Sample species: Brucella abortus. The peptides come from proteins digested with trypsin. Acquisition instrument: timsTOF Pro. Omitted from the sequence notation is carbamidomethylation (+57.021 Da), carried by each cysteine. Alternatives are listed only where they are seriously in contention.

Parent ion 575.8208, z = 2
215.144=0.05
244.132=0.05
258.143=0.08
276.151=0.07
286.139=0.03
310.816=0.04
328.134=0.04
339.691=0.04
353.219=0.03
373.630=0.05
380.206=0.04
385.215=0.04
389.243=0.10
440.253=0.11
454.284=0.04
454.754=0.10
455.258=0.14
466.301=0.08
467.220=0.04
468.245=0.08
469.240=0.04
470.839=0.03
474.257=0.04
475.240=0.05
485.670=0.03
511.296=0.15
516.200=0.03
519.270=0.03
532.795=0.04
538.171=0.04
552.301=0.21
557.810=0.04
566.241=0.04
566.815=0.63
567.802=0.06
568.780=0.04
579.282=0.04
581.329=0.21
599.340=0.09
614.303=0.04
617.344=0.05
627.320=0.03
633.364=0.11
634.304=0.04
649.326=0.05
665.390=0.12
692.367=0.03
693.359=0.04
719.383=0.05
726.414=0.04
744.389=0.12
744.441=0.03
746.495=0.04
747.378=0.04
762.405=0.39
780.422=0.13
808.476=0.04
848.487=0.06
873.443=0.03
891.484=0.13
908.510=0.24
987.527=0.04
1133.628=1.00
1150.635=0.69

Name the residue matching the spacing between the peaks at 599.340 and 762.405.
Spacing 163.065 -> tyrosine (Y), residue mass 163.063.

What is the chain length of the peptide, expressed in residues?
9 residues in total.

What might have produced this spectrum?
1. ELKDIYLEK 99%

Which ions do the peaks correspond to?
mz,ion
1150.64,parent
566.82,parent-H2O++
762.41,b6
908.51,y7
552.30,y4
581.33,b5-H2O
511.30,y8++
780.42,y6
891.48,y7-NH3
744.39,b6-H2O
665.39,y5
454.75,y7++
389.24,y3
599.34,b5
468.25,b4-H2O
258.14,y2-H2O
276.15,y2
353.22,b3-H2O

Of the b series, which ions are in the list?
b5 and b6.

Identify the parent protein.
3-methylmercaptopropionyl-CoA dehydrogenase (BruAb1_0435, Q57EV3), residues 142 to 150.

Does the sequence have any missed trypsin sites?
Yes: after K3 (1 in all).

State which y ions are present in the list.
y2, y3, y4, y5, y6, y7 and y8.